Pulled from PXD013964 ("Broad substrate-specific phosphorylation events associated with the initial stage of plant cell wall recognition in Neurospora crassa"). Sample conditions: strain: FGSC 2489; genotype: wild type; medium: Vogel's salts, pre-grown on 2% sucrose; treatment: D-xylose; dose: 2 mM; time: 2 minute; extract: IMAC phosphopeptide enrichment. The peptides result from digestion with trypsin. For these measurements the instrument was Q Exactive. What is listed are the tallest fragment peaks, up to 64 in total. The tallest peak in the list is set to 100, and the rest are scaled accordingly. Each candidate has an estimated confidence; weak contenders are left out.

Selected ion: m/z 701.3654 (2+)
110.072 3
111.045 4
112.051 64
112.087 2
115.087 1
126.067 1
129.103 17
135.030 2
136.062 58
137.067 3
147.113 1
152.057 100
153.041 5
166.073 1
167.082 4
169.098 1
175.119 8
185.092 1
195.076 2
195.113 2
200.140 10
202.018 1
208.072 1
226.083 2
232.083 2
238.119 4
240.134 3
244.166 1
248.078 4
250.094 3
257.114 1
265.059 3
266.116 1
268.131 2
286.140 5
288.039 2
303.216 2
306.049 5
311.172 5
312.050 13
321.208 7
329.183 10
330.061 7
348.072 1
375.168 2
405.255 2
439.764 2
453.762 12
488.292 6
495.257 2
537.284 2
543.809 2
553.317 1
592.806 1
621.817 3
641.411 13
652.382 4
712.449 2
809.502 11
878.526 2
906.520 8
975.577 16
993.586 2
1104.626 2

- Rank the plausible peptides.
  AKEPS[+79.9663]PAPAAVKR
Match probability: 0.99
Alternative assignments: none in contention

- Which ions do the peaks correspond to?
  imm(R-NH3) (112.087), y1+ (175.119), b2+ (200.140), internal APA (240.134), y2+ (303.216), b3-H2O+ (311.172), y6++ (321.208), b3+ (329.183), y8++ (405.255), y9-H3PO4++ (439.764), y10-H3PO4++ (488.292), b5-H3PO4+ (495.257), y10++ (537.284), y6+ (641.411), p-H3PO4++ (652.382), y7+ (712.449), y8+ (809.502), y9-H3PO4+ (878.526), y10-H3PO4+ (975.577), y11-H3PO4+ (1104.626)

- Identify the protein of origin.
  CENP-C homolog (cen-c, Q7RV28), residues 265 to 277.

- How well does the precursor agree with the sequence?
  A theoretical m/z of 701.3661 puts the error at -1.0 ppm.

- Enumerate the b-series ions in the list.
  b2 and b3.